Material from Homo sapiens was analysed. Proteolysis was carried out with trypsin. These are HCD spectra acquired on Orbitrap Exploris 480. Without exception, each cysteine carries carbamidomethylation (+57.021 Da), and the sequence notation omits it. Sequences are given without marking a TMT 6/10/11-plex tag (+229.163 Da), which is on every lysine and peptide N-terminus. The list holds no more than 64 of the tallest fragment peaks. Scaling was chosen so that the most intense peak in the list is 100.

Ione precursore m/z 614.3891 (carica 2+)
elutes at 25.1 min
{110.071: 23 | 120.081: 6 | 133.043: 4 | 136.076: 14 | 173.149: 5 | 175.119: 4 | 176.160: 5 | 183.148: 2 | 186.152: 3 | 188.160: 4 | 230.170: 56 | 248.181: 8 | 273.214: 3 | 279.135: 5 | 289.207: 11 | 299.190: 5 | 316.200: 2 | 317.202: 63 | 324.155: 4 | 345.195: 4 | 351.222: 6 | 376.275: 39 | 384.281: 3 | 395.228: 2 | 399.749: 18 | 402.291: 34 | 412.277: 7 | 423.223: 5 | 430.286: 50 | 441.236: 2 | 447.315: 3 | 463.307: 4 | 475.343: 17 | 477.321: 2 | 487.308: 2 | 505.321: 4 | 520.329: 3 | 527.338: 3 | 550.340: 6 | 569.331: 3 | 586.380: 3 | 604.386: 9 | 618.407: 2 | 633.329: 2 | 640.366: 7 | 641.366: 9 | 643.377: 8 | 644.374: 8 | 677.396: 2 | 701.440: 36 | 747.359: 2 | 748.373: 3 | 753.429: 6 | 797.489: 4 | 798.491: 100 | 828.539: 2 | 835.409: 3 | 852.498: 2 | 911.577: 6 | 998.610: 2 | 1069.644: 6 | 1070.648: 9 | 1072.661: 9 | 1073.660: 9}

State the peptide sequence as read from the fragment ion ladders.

The precursor at m/z 614.3891 with charge 2+ has a neutral mass of 1226.764 Da.

y-ion series, C-terminus onward, starting at 19.018 (water plus a proton):
y1 376.275: +357.257 = K(+229.16)
y2 475.343: +99.068 = V
y3 604.386: +129.043 = E
y4 701.440: +97.054 = P
y5 798.491: +97.051 = P
y6 911.577: +113.086 = L/I
MH+ minus the last y ion: 316.19 = S with the terminal +229.16

The b series goes from the N-terminus, and its starting value is a proton (1.007):
b1 317.202: +316.195 = S with the terminal +229.16
b2 430.286: +113.084 = L/I
b3 527.338: +97.052 = P
b5 753.429: +226.091 = a gap consistent with E + P
b6 852.498: +99.069 = V
Delta (MH+ - H2O - last b): 357.26 = K(+229.16)

Peptide: SIPPEVK | calculated mass: 1226.764 Da. The masses do not tell L from I, so that choice is not read from the ladders.

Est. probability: 0.99
Fragment annotation: 376.275 -> y1 | 475.343 -> y2 | 604.386 -> y3 | 701.440 -> y4 | 351.222 -> y4++ | 798.491 -> y5 | 399.749 -> y5++ | 911.577 -> y6 | 317.202 -> b1 | 430.286 -> b2 | 527.338 -> b3 | 753.429 -> b5 | 852.498 -> b6 | 586.380 -> y3-H2O | 412.277 -> b2-H2O | 289.207 -> a1 | 402.291 -> a2 | 324.155 -> int. PPE | 423.223 -> int. PPEV | 230.170 -> intact tag